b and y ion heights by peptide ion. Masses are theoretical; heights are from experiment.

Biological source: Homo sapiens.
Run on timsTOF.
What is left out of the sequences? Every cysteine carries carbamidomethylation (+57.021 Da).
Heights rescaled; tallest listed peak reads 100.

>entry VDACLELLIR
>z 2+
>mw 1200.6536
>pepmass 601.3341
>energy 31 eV
          No.            mz Rel. Int. [%]    annotation
            1       215.103            13            b2
            2       286.140            21            b3
            3       288.203            20            y2
            4       401.287            14            y3
            5       446.170             7            b4
            6       514.371            43            y4
            7       559.254            12            b5
            8       643.414            33            y5
            9       688.297             9            b6
           10       756.498           100            y6
           11       801.381            13            b7
           12       914.465             4            b8
           13       916.528            24            y7
           14       987.566            23            y8
           15      1027.549             4            b9
           16      1102.593            21            y9

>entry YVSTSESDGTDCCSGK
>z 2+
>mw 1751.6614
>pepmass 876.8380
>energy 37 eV
          No.            mz Rel. Int. [%]    annotation
            1       204.134            73            y2
            2       263.139           100            b2
            3       291.166            71            y3
            4       350.171            91            b3
            5       451.197            95            y4
            6       451.219            54            b4
            7       538.251            45            b5
            8       611.228            79            y5
            9       667.293            83            b6
           10       726.255            67            y6
           11       754.325            40            b7
           12       827.302            76            y7
           13       869.352            51            b8
           14       884.324            62            y8
           15       926.374            66            b9
           16       999.351            52            y9
           17      1027.422            63           b10
           18      1086.383            65           y10
           19      1142.448            47           b11
           20      1215.425            25           y11
           21      1302.457            37           y12
           22      1302.479            63           b12
           23      1403.505            37           y13
           24      1490.537            32           y14

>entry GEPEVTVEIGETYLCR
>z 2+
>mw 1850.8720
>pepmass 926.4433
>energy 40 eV
          No.            mz Rel. Int. [%]    annotation
            1       284.124            46            b3
            2       335.150            54            y2
            3       413.167            48            b4
            4       512.235           100            b5
            5       611.297            19            y4
            6       613.283            56            b6
            7       712.345            26            y5
            8       712.351            74            b7
            9       841.387            36            y6
           10       841.394            38            b8
           11       898.409            46            y7
           12       954.478            38            b9
           13      1011.493            42            y8
           14      1011.499            37           b10
           15      1140.535            26            y9
           16      1140.542            20           b11
           17      1239.604            31           y10
           18      1241.590            60           b12
           19      1340.651            29           y11
           20      1517.737            26           b14

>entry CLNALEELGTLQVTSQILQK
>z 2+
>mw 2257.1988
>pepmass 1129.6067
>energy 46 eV
          No.            mz Rel. Int. [%]    annotation
            1       274.122            27            b2
            2       388.165            28            b3
            3       388.255            84            y3
            4       459.202            26            b4
            5       501.340            44            y4
            6       572.286           100            b5
            7       629.398            57            y5
            8       701.329            40            b6
            9       716.430            13            y6
           10       817.478            56            y7
           11       830.371            57            b7
           12       916.546            26            y8
           13       943.455            71            b8
           14      1000.477            30            b9
           15      1044.605            60            y9
           16      1101.525            26           b10
           17      1157.689            24           y10
           18      1214.609            58           b11
           19      1258.737            50           y11
           20      1315.758            21           y12
           21      1342.667            19           b12
           22      1441.736            32           b13
           23      1542.783            20           b14
           24      1557.885            40           y14
           25      1686.927            21           y15

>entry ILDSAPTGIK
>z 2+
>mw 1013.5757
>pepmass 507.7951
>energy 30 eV
          No.            mz Rel. Int. [%]    annotation
            1       227.175            35            b2
            2       260.197            47            y2
            3       342.202            50            b3
            4       500.271            45            b5
            5       515.319            33            y5
            6       673.388            63            y7
            7       698.372            44            b7
            8       755.393            53            b8
            9       788.415           100            y8
           10       901.499            39            y9

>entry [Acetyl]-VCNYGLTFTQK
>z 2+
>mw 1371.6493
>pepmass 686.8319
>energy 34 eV
          No.            mz Rel. Int. [%]    annotation
            1       302.117            30            b2
            2       376.219            40            y3
            3       416.160            48            b3
            4       523.287            56            y4
            5       579.223            55            b4
            6       624.335           100            y5
            7       636.245            68            b5
            8       737.419            81            y6
            9       794.441            28            y7
           10       957.504            50            y8
           11      1071.547            20            y9
           12      1231.578            19           y10

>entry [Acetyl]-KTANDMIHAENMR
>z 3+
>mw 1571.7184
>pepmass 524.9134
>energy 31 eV
          No.            mz Rel. Int. [%]    annotation
            1       306.159            22            y2
            2       352.158            22          b6^2
            3       379.174            15          y6^2
            4       420.202            11            y3
            5       435.716            27          y7^2
            6       477.229            28          b8^2
            7       501.236            16          y8^2
            8       549.245            39            y4
            9       558.750            36          y9^2
           10       572.267            13            b5
           11       615.771            30         y10^2
           12       620.282           100            y5
           13       651.290            46         y11^2
           14       701.814            21         y12^2
           15       703.308             8            b6
           16       757.341            28            y6
           17       816.392            21            b7
           18       870.425            21            y7
           19      1001.466            14            y8
           20      1116.492            13            y9
           21      1230.535            11           y10

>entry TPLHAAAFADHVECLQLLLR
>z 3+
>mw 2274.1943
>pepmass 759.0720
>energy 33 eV
          No.            mz Rel. Int. [%]    annotation
            1       312.192            51            b3
            2       449.251            45            b4
            3       514.371            54            y4
            4       520.288            23            b5
            5       616.315            81         b12^2
            6       640.861           100         y10^2
            7       642.430            58            y5
            8       662.362            36            b7
            9       680.836            57         b13^2
           10       755.514            27            y6
           11       878.464            40         y15^2
           12       880.468            33            b9
           13       913.983            52         y16^2
           14       915.544            35            y7
           15       982.512            34         y17^2
           16       995.495            27           b10
           17      1039.054            46         y18^2
           18      1044.587            47            y8
           19      1051.049            59         b19^2

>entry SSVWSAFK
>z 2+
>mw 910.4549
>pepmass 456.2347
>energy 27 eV
          No.            mz Rel. Int. [%]    annotation
            1       294.181            19            y2
            2       365.218            12            y3
            3       452.250            24            y4
            4       460.219             9            b4
            5       638.330           100            y5
            6       737.398            46            y6
            7       824.430            15            y7

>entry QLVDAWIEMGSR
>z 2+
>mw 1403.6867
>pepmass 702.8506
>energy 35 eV
          No.            mz Rel. Int. [%]    annotation
            1       242.150            61            b2
            2       262.151            33            y2
            3       319.172            56            y3
            4       341.218            12            b3
            5       450.213            45            y4
            6       456.245            27            b4
            7       527.282            27            b5
            8       579.255            63            y5
            9       692.340           100            y6
           10       713.362            24            b6
           11       878.419            44            y7
           12       949.456            36            y8
           13      1064.483            20            y9
           14      1163.551            25           y10
           15      1276.635            33           y11

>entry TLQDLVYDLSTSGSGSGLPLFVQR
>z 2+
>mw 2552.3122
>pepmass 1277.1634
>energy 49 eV
          No.            mz Rel. Int. [%]    annotation
            1       402.246            38            y3
            2       549.314            43            y4
            3       670.377            70            b6
            4       759.451           100            y6
            5      1016.589            43            y9
            6      1073.610            30           y10
            7      1148.583            58           b10
            8      1160.642            28           y11
            9      1217.664            30           y12
           10      1336.663            94           b12
           11      1681.792            36           b17

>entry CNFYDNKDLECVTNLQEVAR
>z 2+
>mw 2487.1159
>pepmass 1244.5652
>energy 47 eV
          No.            mz Rel. Int. [%]    annotation
            1       700.240            71            b5
            2       829.453           100            y7
            3       930.500            90            y8
            4       942.377            97            b7
            5      1299.531            65           b10

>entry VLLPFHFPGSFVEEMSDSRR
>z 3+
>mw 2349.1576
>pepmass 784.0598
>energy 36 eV
          No.            mz Rel. Int. [%]    annotation
            1       213.160            28            b2
            2       326.244            25            b3
            3       331.220            44            y2
            4       418.252            33            y3
            5       423.297            35            b4
            6       570.365            32            b5
            7       620.311            27            y5
            8       700.317            34         y12^2
            9       707.424            18            b6
           10       748.844            61         y13^2
           11       751.352            22            y6
           12       822.378            53         y14^2
           13       854.492            21            b7
           14       890.907            40         y15^2
           15       964.441            32         y16^2
           16      1009.437            26            y8
           17      1010.480            19         b18^2
           18      1012.968           100         y17^2
           19      1069.510            33         y18^2